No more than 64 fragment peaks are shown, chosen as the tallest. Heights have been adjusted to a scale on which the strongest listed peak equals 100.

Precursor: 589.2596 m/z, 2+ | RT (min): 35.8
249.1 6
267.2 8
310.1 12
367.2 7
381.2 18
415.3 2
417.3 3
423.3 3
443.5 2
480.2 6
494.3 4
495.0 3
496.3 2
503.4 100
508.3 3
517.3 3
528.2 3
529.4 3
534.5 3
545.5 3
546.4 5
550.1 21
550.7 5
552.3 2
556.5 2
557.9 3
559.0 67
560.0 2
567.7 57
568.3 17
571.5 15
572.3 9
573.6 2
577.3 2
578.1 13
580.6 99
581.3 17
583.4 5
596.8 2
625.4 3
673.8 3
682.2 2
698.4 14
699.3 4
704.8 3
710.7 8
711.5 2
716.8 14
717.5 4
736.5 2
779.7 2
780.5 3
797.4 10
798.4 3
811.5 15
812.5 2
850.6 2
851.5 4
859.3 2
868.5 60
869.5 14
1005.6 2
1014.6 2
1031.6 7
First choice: (+43.01)-EHGLDSDAYK
Confidence: 0.90
Mods: carbamylation on the N-terminus
Formula: C49H72N14O20
Calculated monoisotopic mass: 1176.5047 Da
Error: -0.1 ppm
Intensity explained: 53%
Bond coverage: 8 of 9
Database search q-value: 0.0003
Order not fixed by the main ion series: A8-Y9
Ions assigned:
503.4,y9²⁺
580.6,parent-H2O²⁺
868.5,y8
381.2,y3
811.5,y7
698.4,y6
869.5,y8 iso1
310.1,b2 or y2
797.4,b7
367.2,b3
1031.6,b9
480.2,b4
583.4,y5
699.3,y6 iso1
798.4,b7 iso1
1005.6,y9
682.2,b6
812.5,y7 iso1
577.3,b5-H2O

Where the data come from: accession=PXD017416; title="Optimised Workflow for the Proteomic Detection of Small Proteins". Source organism: Bacillus subtilis subsp. subtilis str. 168. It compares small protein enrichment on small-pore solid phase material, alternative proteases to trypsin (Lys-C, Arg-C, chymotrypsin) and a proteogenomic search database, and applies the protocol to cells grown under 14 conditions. Enzymatic digestion was performed using trypsin. Precursor fragmentation: CID. Fragment tolerance: 0.5 m/z.